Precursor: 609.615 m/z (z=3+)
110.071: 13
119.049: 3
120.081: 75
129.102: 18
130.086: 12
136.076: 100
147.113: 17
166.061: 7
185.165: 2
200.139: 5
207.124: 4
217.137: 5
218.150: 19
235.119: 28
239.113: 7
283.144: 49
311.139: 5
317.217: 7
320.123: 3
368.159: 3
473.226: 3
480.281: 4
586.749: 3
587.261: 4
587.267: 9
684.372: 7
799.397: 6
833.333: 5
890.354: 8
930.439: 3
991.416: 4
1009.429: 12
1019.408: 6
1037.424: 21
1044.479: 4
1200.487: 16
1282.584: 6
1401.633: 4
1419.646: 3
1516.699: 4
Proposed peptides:
1. FYPHTHNMDGFYVAK	99%
Mods: none; Elemental formula: C86H115N21O22S; Bonds covered: 12 of 14; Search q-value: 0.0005; Observed mass: 1825.823 Da; Order not fixed by the main ion series: F1-Y2, T5-H6
What each peak is: {"y1": 147.113, "y2": 218.150, "y3": 317.217, "y4": 480.281, "y6": 684.372, "y7": 799.397, "y8": 930.439, "y9": 1044.479, "y11": 1282.584, "y12": 1419.646, "y13": 1516.699, "b2": 311.139, "b10": 1200.487, "y1-18": 129.102, "y1-17": 130.086, "y2-18": 200.139, "y12-18": 1401.633, "a2": 283.144, "internal-PH-28": 207.124, "internal-PH": 235.119, "internal-HT": 239.113, "internal-DGF": 320.123, "internal-GFY": 368.159, "internal-PHTH": 473.226, "internal-PHTHN": 587.267, "Imm-H": 110.071, "Imm-F": 120.081, "Imm-Y": 136.076}

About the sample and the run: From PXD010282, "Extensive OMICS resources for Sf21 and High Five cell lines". The study covers Spodoptera frugiperda and Trichoplusia ni. Protease used: trypsin. Fragments with a clear isotope pattern were recalculated as singly charged ions.